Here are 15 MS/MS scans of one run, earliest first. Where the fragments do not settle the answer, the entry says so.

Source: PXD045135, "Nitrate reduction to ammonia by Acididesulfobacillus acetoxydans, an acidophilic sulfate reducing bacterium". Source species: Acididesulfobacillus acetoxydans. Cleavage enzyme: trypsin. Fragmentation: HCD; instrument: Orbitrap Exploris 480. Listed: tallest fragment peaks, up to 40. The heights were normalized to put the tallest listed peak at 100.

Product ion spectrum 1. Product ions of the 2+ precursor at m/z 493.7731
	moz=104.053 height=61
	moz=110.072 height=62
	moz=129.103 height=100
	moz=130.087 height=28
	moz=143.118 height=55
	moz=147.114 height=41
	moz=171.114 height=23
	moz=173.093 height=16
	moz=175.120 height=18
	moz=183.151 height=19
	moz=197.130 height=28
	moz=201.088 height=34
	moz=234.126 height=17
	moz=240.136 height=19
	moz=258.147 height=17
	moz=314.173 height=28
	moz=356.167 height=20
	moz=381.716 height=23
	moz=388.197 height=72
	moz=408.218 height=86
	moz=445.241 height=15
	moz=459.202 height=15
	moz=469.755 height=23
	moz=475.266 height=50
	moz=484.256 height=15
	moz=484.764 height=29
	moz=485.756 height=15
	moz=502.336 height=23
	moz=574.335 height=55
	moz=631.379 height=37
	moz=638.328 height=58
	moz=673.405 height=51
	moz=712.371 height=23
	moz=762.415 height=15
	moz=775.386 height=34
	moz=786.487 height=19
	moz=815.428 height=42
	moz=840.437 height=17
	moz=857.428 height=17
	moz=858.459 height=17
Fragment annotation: 104.05 [imm(M)], 129.10 [y1-H2O], 130.09 [y1-NH3], 147.11 [y1], 197.13 [a2], 258.15 [y2-NH3], 356.17 [b3], 381.72 [y6(2+)], 484.76 [p-H2O(2+)], 502.34 [y4], 631.38 [y5], 712.37 [b6], 762.42 [y6], 840.44 [b7]
Proposed peptide: (pyro)-ELMEKVQK (uncertain, 60%); alternatively none of these (uncertain, 40%)

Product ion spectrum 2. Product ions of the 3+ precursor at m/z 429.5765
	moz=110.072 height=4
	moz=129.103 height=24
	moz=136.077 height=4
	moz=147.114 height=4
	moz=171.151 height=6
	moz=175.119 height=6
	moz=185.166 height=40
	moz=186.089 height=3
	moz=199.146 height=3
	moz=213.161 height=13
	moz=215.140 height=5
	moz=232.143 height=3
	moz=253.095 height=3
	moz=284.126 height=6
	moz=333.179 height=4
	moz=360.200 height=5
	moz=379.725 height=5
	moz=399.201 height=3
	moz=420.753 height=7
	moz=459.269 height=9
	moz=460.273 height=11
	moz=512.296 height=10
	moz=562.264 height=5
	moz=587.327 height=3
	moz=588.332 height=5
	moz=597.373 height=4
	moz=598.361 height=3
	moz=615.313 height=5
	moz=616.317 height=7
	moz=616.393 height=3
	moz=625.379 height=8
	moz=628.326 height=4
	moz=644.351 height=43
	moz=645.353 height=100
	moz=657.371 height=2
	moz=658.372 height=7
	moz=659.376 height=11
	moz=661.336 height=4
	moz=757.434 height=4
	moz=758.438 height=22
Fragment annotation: 110.07 [imm(H)], 129.10 [y1-H2O], 136.08 [imm(Y)], 147.11 [y1], 399.20 [y3], 512.30 [b5], 562.26 [y4], 625.38 [b6], 661.34 [y5]
Proposed peptide: IRNAGLVYHDK picked at isotope +1 (probable, 90%)
Modified residues: none | Elemental formula: C57H92N18O16 | Intensity explained: 16% | Bond coverage: 5 of 10 | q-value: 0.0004 | Order not fixed by the main ion series: I1-G5, H9-D10

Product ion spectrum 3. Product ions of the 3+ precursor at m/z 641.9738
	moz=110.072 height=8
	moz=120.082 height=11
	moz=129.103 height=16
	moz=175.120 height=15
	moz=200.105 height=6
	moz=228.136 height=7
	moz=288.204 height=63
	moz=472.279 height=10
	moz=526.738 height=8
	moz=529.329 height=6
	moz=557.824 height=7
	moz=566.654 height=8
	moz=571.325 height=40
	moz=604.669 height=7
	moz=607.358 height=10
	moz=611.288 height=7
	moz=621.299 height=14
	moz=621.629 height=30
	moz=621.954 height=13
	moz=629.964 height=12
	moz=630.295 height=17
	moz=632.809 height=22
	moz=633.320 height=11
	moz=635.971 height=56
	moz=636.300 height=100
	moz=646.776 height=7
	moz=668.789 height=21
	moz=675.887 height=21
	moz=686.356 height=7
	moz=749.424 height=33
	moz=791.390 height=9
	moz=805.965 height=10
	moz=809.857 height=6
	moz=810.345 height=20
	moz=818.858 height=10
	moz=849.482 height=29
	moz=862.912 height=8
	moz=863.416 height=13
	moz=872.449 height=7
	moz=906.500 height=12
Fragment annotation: 175.12 [y1], 200.11 [b2], 288.20 [y2], 526.74 [b9(2+)], 571.33 [y5], 611.29 [y11-H2O(2+)], 635.97 [p-H2O(3+)], 636.30 [p-NH3(3+)], 668.79 [b12-NH3(2+)], 686.36 [y6], 809.86 [b15-H2O(2+)], 810.35 [b15-NH3(2+)], 818.86 [b15(2+)], 862.91 [y15(2+)], 863.42 [y15(2+) iso1], 872.45 [y8]
Proposed peptide: QAEVEKETVSVDPADLR and a potassium ion in place of a proton (+37.956 Da), position not fixed by the fragments (uncertain, 40%); alternatively none of these (uncertain, 60%)

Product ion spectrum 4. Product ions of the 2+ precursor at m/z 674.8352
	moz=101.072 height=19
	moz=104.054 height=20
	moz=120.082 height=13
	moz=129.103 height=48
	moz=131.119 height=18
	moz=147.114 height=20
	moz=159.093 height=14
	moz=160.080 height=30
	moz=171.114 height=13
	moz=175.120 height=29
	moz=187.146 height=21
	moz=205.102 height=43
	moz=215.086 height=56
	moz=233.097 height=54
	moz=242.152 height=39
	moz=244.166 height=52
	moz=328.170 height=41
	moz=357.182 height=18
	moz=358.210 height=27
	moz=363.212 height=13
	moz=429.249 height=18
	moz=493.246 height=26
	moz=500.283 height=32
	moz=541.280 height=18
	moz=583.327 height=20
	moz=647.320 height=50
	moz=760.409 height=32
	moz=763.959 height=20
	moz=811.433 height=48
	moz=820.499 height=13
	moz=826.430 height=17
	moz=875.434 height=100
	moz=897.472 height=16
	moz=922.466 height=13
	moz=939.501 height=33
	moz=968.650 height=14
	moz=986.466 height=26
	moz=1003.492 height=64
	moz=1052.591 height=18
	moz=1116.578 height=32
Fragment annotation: 101.07 [imm(Q)], 104.05 [imm(M)], 129.10 [y1-H2O], 147.11 [y1], 205.10 [a2], 215.09 [b2-H2O], 233.10 [b2], 242.15 [int LQ], 244.17 [y2], 328.17 [b3-H2O], 358.21 [y3], 429.25 [y4], 493.25 [y9-H2O(2+)], 500.28 [y5], 583.33 [y6-CH4SO], 647.32 [y6], 760.41 [y7], 811.43 [y8-CH4SO], 875.43 [y8], 939.50 [y9-CH4SO], 986.47 [y9-NH3], 1003.49 [y9], 1116.58 [y10]
Proposed peptide: MTLQDIM(ox)AANPK (secure, 99%)
Modified residues: oxidation on M7 | Elemental formula: C56H97N15O19S2 | Intensity explained: 75% | Bond coverage: 10 of 11 | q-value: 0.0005 | Order not fixed by the main ion series: M1-T2

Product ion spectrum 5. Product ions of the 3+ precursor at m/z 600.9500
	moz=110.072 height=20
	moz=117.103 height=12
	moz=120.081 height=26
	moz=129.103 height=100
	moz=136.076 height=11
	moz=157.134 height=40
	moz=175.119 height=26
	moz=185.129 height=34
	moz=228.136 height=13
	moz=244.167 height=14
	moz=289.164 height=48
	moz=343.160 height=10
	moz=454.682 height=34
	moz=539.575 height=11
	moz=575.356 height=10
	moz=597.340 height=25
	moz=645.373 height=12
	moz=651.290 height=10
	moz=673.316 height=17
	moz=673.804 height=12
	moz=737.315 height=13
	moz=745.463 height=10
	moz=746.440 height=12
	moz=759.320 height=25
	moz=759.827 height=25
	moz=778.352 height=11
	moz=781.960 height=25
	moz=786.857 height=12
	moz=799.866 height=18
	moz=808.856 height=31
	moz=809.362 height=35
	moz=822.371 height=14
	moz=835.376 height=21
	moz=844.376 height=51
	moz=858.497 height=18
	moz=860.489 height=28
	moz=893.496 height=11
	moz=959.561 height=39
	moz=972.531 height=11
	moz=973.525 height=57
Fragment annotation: 120.08 [imm(F)], 157.13 [a2], 175.12 [y1], 185.13 [b2], 228.14 [int AVG], 289.16 [y2], 539.58 [y14(3+)], 645.37 [y5], 759.32 [y13(2+)], 759.83 [y13(2+) iso1], 799.87 [y14-H2O(2+)], 808.86 [y14(2+)], 809.36 [y14(2+) iso1], 835.38 [y15-H2O(2+)], 844.38 [y15(2+)], 893.50 [y7]
Proposed peptide: IAVGDMAPDFTLKDNR with a calcium ion in place of two protons (+37.947 Da) (unlocalised) (uncertain, 40%); alternatively none of these (uncertain, 60%)

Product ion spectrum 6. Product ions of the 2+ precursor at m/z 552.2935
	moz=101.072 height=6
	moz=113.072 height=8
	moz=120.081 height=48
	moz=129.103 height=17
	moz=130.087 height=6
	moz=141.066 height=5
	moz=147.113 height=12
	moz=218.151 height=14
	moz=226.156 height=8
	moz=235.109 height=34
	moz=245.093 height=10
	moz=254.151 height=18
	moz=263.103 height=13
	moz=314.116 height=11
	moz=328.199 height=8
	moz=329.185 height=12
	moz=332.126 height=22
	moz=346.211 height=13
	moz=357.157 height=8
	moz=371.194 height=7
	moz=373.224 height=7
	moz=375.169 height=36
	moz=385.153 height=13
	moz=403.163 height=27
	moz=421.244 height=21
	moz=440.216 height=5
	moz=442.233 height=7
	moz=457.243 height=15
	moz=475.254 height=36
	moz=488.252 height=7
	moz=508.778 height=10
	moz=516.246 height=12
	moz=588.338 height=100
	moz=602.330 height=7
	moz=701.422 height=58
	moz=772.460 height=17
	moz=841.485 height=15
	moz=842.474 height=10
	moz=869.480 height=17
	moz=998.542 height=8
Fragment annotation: 101.07 [imm(Q)], 113.07 [int S(-h2o)A-CO], 120.08 [imm(F)], 129.10 [y1-H2O], 130.09 [y1-NH3], 141.07 [int S(-h2o)A], 147.11 [y1], 218.15 [y2], 235.11 [a2], 245.09 [b2-H2O], 254.15 [int S(-h2o)AI], 263.10 [b2], 314.12 [b3-H2O], 328.20 [y3-H2O], 329.19 [y3-NH3], 332.13 [b3], 346.21 [y3], 371.19 [int IEQ], 375.17 [a4], 385.15 [b4-H2O], 403.16 [b4], 421.24 [y8(2+)], 442.23 [int IEQA], 457.24 [y4-H2O], 475.25 [y4], 488.25 [a5], 516.25 [b5], 588.34 [y5], 701.42 [y6], 772.46 [y7], 841.49 [y8]
Proposed peptide: DFS(-h2o)AIIEQAK (probable, 90%)
Modified residues: dehydration on S3 | Elemental formula: C50H78N12O16 | Intensity explained: 89% | Bond coverage: 8 of 9 | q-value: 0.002 | Order not fixed by the main ion series: D1-F2

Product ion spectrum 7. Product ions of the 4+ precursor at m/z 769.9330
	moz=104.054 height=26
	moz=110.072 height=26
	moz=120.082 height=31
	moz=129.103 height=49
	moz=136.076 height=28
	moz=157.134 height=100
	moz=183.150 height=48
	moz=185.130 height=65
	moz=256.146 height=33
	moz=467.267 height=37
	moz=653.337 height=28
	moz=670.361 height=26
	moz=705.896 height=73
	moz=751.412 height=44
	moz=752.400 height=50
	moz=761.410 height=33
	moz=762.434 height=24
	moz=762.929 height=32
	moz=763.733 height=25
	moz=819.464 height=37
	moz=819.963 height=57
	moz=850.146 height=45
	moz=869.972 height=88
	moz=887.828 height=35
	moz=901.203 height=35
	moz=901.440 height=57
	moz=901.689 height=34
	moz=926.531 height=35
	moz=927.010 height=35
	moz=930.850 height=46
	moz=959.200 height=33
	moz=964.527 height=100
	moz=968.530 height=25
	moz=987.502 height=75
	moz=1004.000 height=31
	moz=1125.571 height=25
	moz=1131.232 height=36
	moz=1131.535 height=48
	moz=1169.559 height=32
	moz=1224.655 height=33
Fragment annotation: 110.07 [imm(H)], 129.10 [y1-H2O], 157.13 [a2], 185.13 [b2], 705.90 [y13(2+)], 762.43 [y14(2+)], 819.46 [y15(2+)], 819.96 [y15(2+) iso1], 850.15 [y24(3+)], 869.97 [y16(2+)], 887.83 [y25(3+)], 926.53 [y17(2+)], 930.85 [y26(3+)], 964.53 [y27(3+)], 1125.57 [b11], 1224.66 [b12]
Proposed peptide: ALTEIARPDTGVITNIGTAHLELLGSREK picked at isotope +1 (probable, 90%)
Modified residues: none | Elemental formula: C133H227N39O44 | Intensity explained: 49% | Bond coverage: 10 of 28 | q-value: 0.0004 | Order not fixed by the main ion series: A1-L2, A6-G11, G17-K29

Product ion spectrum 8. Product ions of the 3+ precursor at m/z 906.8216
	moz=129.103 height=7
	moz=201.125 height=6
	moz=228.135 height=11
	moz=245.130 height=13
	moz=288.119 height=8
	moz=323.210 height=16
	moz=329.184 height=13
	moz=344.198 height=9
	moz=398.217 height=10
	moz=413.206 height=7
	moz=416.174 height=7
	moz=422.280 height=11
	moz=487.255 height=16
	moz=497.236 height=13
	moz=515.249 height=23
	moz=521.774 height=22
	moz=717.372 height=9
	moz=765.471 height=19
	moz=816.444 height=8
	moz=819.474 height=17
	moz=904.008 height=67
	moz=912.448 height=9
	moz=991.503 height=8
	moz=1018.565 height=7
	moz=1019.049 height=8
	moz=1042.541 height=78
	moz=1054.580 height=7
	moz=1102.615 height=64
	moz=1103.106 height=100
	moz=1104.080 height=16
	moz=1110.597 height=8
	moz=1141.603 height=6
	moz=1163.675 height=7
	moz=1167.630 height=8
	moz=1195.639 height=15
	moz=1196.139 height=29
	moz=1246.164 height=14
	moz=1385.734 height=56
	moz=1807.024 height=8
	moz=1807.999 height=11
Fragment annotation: 201.13 [int VT], 228.14 [b3], 245.13 [int PF], 288.12 [int TGE], 323.21 [int PPK], 329.18 [b4], 344.20 [int VPF], 422.28 [int PPKV], 487.26 [a6], 497.24 [b6-H2O], 515.25 [b6], 521.77 [y9(2+)], 717.37 [y6], 816.44 [y7], 904.01 [y16(2+)], 912.45 [b11], 1018.57 [y19(2+)], 1042.54 [y9], 1102.62 [y21(2+)], 1141.60 [y10], 1195.64 [y23(2+)], 1196.14 [y23(2+) iso1], 1246.16 [y24(2+)], 1385.73 [y12]
Proposed peptide: AGVTGEPASAAPPKVPFVPEVNTVMPR (probable, 90%)
Modified residues: none | Elemental formula: C122H196N32O36S | Intensity explained: 68% | Bond coverage: 10 of 26 | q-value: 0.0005 | Order not fixed by the main ion series: A1-V3, G5-E6, P7-A8, S9-A11, P12-V15, P16-F17, P19-E20, N22-R27

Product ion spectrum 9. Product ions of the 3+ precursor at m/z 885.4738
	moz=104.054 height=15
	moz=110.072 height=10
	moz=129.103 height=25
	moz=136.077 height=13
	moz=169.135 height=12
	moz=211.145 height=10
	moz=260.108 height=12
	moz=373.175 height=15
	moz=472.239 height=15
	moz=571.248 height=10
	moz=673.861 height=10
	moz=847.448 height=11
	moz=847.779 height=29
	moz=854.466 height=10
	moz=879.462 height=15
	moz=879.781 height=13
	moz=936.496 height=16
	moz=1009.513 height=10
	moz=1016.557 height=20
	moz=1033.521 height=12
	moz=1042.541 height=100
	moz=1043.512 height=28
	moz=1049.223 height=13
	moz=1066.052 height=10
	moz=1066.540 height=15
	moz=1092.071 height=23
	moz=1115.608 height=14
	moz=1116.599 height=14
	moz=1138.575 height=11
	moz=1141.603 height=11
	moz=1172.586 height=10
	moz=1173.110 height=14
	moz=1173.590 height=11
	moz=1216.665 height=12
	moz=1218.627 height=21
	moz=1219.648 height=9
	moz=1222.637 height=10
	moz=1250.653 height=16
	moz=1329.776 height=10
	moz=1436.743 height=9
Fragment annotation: 104.05 [imm(M)], 110.07 [imm(H)], 129.10 [y1-H2O], 136.08 [imm(Y)], 211.15 [b2], 847.78 [y23(3+)], 879.46 [p-H2O(3+)], 879.78 [p-NH3(3+)], 1009.51 [y18(2+)], 1016.56 [y9], 1066.54 [y19(2+)], 1115.61 [y10], 1173.11 [y21(2+)], 1216.67 [y11], 1222.64 [y22(2+)], 1329.78 [y12]
Proposed peptide: IPVNVNDLN(deam)VDMLTVSSHKIYGPK (uncertain, 50%); alternatively IPVN(deam)VNDLNVDMLTVSSHKIYGPK (outside chance, 20%); alternatively IPVNVN(deam)DLNVDMLTVSSHKIYGPK (outside chance, 15%); alternatively none of these (outside chance, 15%)

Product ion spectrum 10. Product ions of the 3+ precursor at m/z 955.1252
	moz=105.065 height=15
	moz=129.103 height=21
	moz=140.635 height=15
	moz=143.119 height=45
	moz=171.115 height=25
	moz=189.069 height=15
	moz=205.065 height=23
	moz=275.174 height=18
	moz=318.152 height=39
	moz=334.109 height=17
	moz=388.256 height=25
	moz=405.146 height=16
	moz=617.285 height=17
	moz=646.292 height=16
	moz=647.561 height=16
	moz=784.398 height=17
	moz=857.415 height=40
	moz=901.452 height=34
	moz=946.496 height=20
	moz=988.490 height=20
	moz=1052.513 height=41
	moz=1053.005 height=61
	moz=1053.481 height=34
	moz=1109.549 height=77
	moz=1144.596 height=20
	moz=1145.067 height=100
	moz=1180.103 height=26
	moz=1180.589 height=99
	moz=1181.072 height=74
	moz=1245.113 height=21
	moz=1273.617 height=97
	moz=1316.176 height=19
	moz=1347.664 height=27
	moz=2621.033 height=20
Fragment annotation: 129.10 [y1-H2O], 143.12 [a2], 171.12 [b2], 205.07 [int M(ox)G], 275.17 [y2], 318.15 [b3], 334.11 [int M(ox)GE], 388.26 [y3], 405.15 [int M(ox)GEA], 646.29 [b7], 857.42 [y15(2+)], 988.49 [y17(2+)], 1053.01 [y18(2+)], 1109.55 [y19(2+)], 1145.07 [y20(2+)], 1180.59 [y21(2+)], 1245.11 [y22(2+)], 1273.62 [y23(2+)]
Proposed peptide: AVM(ox)GEAALEYVRPN(deam)MGGEDFSAYLQK (favoured, 75%); alternatively none of these (outside chance, 25%)

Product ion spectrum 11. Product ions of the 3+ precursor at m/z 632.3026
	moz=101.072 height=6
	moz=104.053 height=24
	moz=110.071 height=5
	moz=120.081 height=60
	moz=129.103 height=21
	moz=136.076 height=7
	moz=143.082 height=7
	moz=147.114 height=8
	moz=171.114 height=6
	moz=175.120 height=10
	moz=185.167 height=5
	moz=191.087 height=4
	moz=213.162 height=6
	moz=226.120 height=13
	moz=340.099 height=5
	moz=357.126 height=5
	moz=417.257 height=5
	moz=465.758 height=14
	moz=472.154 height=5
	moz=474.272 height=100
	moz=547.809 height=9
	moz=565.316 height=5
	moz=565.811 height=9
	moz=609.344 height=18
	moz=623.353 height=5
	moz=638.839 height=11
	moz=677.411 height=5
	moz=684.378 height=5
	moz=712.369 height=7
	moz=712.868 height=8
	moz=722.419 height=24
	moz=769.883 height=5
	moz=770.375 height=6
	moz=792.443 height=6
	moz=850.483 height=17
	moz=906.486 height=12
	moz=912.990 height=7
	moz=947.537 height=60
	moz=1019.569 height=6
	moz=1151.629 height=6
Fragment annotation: 101.07 [imm(Q)], 104.05 [imm(M)], 120.08 [imm(F)], 175.12 [y1], 340.10 [b3-NH3], 357.13 [b3], 417.26 [y3], 472.15 [b4], 565.32 [y9-H2O(2+)], 565.81 [y9-NH3(2+)], 638.84 [y10(2+)], 677.41 [y5], 712.37 [y11(2+)], 712.87 [y11(2+) iso1], 769.88 [y12(2+)], 792.44 [y6], 906.49 [y7], 1019.57 [y8]
Proposed peptide: (pyro)-ENMDFEQINDFLNKR (favoured, 65%); alternatively none of these (outside chance, 35%)

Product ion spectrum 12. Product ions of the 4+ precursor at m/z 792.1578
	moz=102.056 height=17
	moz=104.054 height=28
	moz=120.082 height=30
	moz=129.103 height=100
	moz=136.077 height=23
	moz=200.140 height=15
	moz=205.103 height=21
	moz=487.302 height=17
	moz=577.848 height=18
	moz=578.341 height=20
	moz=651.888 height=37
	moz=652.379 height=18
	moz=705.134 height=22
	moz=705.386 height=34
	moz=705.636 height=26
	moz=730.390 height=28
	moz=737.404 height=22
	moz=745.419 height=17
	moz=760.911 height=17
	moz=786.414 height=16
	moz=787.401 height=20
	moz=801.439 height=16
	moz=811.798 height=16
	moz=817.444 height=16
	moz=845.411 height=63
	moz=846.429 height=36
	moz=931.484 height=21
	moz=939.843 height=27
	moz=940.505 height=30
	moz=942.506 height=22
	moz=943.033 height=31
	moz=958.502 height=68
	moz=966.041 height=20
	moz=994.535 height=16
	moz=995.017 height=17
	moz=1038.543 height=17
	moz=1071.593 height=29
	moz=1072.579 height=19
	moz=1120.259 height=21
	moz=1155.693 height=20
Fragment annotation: -
Proposed peptide: no confident match

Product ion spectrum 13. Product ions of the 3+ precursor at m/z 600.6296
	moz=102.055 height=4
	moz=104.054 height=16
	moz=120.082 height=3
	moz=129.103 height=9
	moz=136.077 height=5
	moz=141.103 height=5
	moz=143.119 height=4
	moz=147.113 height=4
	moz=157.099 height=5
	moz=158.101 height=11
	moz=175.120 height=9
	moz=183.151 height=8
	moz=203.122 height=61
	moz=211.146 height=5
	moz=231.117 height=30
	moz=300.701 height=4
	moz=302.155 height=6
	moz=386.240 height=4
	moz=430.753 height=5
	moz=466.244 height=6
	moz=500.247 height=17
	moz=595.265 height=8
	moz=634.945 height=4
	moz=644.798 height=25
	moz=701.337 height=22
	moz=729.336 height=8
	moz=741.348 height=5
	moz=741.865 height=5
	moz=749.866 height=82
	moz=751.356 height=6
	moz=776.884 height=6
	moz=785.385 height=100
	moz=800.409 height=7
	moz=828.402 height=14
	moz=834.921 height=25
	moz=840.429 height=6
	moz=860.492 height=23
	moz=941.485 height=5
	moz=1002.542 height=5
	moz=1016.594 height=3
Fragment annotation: 102.06 [imm(E)], 104.05 [imm(M)], 136.08 [imm(Y)], 175.12 [y1], 183.15 [int PI-CO], 203.12 [a2], 211.15 [int PI], 231.12 [b2], 302.16 [b3], 466.24 [y4], 500.25 [y13(3+)], 595.27 [y10(2+)], 644.80 [y11(2+)], 701.34 [y12(2+)], 741.35 [y13-NH3(2+)], 749.87 [y13(2+)], 785.39 [y14(2+)], 834.92 [y15(2+)]
Proposed peptide: MVAPIVEELSNEYAGR + a sodium ion in place of a proton (+21.982 Da) (site open) (probable, 90%)

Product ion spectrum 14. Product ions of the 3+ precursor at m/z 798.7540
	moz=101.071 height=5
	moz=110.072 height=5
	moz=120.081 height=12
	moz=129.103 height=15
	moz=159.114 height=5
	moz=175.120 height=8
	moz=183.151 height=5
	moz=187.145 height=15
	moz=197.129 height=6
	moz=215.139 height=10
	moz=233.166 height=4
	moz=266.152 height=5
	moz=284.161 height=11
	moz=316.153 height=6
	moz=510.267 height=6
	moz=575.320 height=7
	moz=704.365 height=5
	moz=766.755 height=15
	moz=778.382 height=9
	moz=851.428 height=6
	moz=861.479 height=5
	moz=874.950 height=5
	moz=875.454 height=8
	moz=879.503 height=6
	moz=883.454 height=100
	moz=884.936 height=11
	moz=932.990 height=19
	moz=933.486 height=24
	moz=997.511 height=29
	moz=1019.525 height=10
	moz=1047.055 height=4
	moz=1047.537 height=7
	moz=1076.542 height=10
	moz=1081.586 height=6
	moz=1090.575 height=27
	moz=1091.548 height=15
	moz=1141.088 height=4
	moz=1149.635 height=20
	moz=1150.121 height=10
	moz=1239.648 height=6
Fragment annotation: -
Proposed peptide: unassigned

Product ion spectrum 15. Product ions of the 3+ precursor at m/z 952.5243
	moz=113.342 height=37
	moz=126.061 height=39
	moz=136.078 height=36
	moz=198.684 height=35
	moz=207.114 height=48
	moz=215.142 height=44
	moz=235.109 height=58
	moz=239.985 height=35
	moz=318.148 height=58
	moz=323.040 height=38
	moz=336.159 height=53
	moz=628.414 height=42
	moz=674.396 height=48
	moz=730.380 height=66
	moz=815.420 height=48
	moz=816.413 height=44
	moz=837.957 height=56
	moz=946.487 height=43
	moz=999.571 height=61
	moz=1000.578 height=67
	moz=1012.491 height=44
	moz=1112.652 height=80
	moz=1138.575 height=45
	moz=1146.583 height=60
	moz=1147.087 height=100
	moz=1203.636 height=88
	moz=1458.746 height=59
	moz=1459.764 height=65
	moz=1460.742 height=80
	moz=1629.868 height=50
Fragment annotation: 628.41 [y6], 674.40 [b6], 815.42 [y15(2+)], 999.57 [b9], 1000.58 [b9 iso1], 1112.65 [b10], 1458.75 [y13-NH3]
Proposed peptide: RVSFLAPVEIIPGEEEMESLVLGALR picked at isotope +1 (uncertain, 60%); alternatively none of these (uncertain, 40%)